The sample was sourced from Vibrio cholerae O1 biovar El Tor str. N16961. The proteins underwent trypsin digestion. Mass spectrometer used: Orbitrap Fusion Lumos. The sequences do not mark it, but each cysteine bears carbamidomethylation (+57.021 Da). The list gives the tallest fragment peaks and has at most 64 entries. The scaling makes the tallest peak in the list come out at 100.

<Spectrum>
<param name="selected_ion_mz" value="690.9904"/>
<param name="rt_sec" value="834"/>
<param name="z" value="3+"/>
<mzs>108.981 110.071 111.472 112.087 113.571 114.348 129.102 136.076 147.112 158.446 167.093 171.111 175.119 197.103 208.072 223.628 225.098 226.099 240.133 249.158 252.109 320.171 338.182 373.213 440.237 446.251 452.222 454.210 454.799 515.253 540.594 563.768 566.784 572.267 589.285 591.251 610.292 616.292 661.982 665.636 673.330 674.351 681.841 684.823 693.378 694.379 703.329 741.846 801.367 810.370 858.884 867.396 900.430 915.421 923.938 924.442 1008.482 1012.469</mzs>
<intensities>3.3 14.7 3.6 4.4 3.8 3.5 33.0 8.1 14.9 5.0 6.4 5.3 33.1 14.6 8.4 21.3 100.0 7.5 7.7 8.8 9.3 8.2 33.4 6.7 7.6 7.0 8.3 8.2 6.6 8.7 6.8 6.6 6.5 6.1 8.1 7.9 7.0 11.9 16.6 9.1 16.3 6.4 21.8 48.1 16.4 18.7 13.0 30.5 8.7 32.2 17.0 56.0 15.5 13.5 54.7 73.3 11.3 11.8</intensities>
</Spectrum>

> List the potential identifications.
1. SHLNHNPQNPNWADRDR, near certain, 99%

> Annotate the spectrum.
ion	m/z
Imm-H	110.071
Imm-R-NH3	112.087
y1	175.119
a2	197.103
y3++	223.628
b2	225.098
int NH	252.109
b3-H2O	320.171
b3	338.182
y3	446.251
b4	452.222
y8++	515.253
y9++	572.267
b5	589.285
y15+++	616.292
y16+++	661.982
y11++	684.823
b6	703.329
y12++	741.846
y6-NH3	801.367
y13++	810.370
y14-NH3++	858.884
y14++	867.396
y15++	923.938
y15++ 13C	924.442
y8-NH3	1012.469